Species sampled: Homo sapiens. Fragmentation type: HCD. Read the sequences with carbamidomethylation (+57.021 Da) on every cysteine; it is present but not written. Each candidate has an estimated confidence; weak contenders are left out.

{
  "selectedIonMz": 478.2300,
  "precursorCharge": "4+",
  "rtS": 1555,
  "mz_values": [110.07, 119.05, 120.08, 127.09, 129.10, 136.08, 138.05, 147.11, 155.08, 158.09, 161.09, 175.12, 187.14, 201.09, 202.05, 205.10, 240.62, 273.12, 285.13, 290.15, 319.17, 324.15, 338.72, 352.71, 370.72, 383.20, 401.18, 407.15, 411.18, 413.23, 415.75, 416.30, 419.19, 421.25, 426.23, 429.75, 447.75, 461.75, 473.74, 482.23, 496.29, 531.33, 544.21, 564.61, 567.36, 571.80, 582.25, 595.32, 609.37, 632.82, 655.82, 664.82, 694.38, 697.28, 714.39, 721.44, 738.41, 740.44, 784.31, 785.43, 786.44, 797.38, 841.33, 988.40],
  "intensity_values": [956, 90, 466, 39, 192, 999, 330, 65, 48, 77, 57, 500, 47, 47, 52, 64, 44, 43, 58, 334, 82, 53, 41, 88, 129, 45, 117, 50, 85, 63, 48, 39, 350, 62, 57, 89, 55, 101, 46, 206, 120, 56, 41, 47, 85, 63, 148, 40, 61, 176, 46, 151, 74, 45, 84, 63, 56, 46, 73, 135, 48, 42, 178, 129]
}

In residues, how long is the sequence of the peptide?
Peptide length = 16 residues.

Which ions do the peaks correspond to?
175.12 (y1 +R); 290.15 (y2 +D); 419.19 (y3 +E); 582.25 (y4 +Y); 697.28 (y5 +D); 784.31 (y6 +S); 841.33 (y7 +G); 988.40 (y8 +F); 564.61 (y14(3+)); 785.43 (b7); 461.75 (b8(2+) +H); 664.82 (b12(2+)); 158.09 (y1-NH3); 273.12 (y2-NH3); 401.18 (y3-H2O); 201.09 (y3-H2O(2+)); 155.08 (b2-CH4SO); 721.44 (b7-CH4SO); 655.82 (b12-H2O(2+)); 205.10 (internal FG); 285.13 (internal HF); 407.15 (internal FGSD); 110.07 (immonium H); 120.08 (immonium F); 136.08 (immonium Y)

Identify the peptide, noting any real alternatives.
- AM[+15.9949]SRPIIHFGSDYEDR (confidence 90%)

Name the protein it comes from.
Major prion protein (PRNP, P04156), residues 133 to 148.

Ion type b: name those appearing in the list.
b7, b8 and b12.

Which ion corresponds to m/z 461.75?
The m/z 461.75 peak is b8(2+), meaning the first 8 residues (AMSRPIIH), charge 2+.

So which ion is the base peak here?
Peak at m/z 136.08, assigned immonium Y: the immonium ion of tyrosine.